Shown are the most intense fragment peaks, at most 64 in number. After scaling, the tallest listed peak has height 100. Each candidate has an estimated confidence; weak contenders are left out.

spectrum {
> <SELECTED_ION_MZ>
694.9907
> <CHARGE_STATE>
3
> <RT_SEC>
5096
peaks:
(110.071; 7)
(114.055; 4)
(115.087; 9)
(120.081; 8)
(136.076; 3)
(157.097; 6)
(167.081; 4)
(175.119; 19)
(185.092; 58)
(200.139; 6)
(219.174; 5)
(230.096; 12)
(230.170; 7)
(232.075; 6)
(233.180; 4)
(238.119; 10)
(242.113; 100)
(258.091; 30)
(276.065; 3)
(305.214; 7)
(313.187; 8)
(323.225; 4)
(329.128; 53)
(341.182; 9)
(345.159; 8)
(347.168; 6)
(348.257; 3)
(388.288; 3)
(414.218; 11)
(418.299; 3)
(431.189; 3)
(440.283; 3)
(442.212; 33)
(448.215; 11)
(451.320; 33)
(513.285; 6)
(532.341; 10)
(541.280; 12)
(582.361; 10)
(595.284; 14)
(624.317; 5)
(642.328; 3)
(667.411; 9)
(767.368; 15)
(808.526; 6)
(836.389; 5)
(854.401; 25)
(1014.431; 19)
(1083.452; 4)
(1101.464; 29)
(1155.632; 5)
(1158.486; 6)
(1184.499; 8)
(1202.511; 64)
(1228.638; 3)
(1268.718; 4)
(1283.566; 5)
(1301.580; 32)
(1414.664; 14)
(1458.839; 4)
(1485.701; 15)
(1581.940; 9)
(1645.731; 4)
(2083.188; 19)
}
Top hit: [Acetyl]-AAGVPC[Carbamidomethyl]ALVTSC[Carbamidomethyl]SATFTGDR
Confidence: very high
Modifications: acetylation on the N-terminus, carbamidomethylation on C6 and carbamidomethylation on C12 | Chemical formula: C86H139N25O31S2 | Calculated mass: 2081.9510 Da | Precursor mass error: -0.4 ppm | Share of listed intensity explained: 75% | Cleavages seen: 17 of 19 | Protein: Alpha- and gamma-adaptin-binding protein p34 (Aagab, Q9R0Z7) | Organism: Rattus norvegicus | Measured neutral mass: 2081.950 Da | Residues the ladder does not order: A14-T15, G18-D19
Fragment assignments:
175.119 → y1+
347.168 → y3+
448.215 → y4+
595.284 → y5+
767.368 → y7+
854.401 → y8+
1014.431 → y9+
1101.464 → y10+
1202.511 → y11+
1301.580 → y12+
1414.664 → y13+
1485.701 → y14+
1645.731 → y15+
114.055 → b1+
185.092 → b2+
242.113 → b3+
341.182 → b4+
431.189 → y4-NH3+
836.389 → y8-H2O+
1083.452 → y10-H2O+
1184.499 → y11-H2O+
1283.566 → y12-H2O+
167.081 → b2-H2O+
157.097 → a2+
313.187 → a4+
230.096 → PC[Carbamidomethyl]-CO internal
232.075 → C[Carbamidomethyl]A internal
258.091 → PC[Carbamidomethyl] internal
329.128 → PC[Carbamidomethyl]A internal
345.159 → C[Carbamidomethyl]AL internal
442.212 → PC[Carbamidomethyl]AL internal
541.280 → PC[Carbamidomethyl]ALV internal
642.328 → PC[Carbamidomethyl]ALVT internal
120.081 → Imm-F

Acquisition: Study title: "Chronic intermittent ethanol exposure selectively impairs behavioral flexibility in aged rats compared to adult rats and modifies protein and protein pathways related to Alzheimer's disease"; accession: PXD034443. This one is from Rattus norvegicus. Conditions of this sample: material: hippocampus; time: aged (70 weeks old at start); tmt mix: ethanol gavage and water gavage rats; fraction: 16. The proteins underwent trypsin digestion. The mass spectrometer used for acquisition was Q Exactive HF.